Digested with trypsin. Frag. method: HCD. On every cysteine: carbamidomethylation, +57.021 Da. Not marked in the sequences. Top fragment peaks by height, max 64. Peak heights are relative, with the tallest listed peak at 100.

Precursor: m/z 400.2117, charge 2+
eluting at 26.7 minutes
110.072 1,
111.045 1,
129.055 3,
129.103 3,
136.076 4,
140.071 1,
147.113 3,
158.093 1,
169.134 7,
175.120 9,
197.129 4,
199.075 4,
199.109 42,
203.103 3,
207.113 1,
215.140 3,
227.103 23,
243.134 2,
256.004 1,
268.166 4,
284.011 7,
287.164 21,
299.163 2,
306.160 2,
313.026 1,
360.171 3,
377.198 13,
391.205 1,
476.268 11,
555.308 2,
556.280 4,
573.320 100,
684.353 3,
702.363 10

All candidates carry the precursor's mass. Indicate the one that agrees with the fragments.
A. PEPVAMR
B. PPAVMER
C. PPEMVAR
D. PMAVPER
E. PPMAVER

The answer is PEPVAMR, option A.

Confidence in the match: very strong, 99%
Matched peaks:
573.320  y5
199.109  a2
227.103  b2
287.164  y5(2+)
377.198  y3
476.268  y4
702.363  y6
175.120  y1
169.134  int PV-28
197.129  int PV
268.166  int PVA
684.353  y6-18
360.171  y3-17
306.160  y2
158.093  y1-17
391.205  prec-18(2+)